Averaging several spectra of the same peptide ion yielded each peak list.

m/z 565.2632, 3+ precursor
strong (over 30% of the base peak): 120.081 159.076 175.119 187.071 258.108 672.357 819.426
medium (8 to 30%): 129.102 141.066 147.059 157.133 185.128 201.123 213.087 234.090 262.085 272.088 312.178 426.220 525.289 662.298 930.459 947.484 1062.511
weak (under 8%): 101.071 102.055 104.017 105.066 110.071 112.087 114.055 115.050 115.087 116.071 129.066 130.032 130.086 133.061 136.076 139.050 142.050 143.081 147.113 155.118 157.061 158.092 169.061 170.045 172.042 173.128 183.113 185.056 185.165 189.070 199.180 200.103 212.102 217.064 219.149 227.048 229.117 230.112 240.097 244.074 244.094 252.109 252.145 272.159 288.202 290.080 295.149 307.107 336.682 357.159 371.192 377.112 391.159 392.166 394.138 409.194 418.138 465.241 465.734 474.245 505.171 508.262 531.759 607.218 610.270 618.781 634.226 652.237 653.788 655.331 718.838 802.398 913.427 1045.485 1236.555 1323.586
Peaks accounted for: 187.07 = b2, 159.08 = a2, 672.36 = y5, 258.11 = b3, 120.08 = F immonium, 175.12 = y1, 819.43 = y6, 426.22 = y3, 525.29 = y4, 157.13 = int AL-28, 1062.51 = y8, 947.48 = y7, 312.18 = y2, 234.09 = int SC(+71.04)-28, 201.12 = int LS, 262.09 = int SC(+71.04), 662.30 = y10^2+, 930.46 = y7-17, 185.13 = int AL, 377.11 = int SC(+71.04)D, 465.73 = y7-17^2+, 110.07 = H immonium, 290.08 = int C(+71.04)D, 173.13 = int LS-28, 418.14 = int C(+71.04)DQ, 409.19 = y3-17, 618.78 = y9^2+, 244.09 = int DQ, 101.07 = Q immonium, 655.33 = y5-17, 505.17 = int SC(+71.04)DQ, 295.15 = y2-17, 1045.49 = y8-17, 1323.59 = y10, 158.09 = y1-17, 230.11 = a3, 1236.56 = y9, 653.79 = y10-17^2+, 508.26 = y4-17, 802.40 = y6-17, 610.27 = y9-17^2+, 718.84 = y11^2+, 531.76 = y8^2+, 252.11 = int NH, 115.09 = int AA-28, 272.16 = int ALS, 391.16 = int DQF, 112.09 = R-17 immonium, 371.19 = b4, 183.11 = int LS-18, 169.06 = b2-18, 143.08 = int AA, 244.07 = int SC(+71.04)-18, 474.25 = y7^2+, 240.10 = b3-18, 336.68 = y5^2+
Possible sequences:
1. DAALSC(+71.04)DQFFVNHR [0.99]
Molecular formula: C73H108N22O23S
Calculated monoisotopic mass: 1692.7678 Da
Backbone bonds with an ion: 12 of 13
Taxon: Escherichia coli
Residues the ladder does not order: D1-A2

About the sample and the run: This one is from Escherichia coli. Fragmentation: HCD.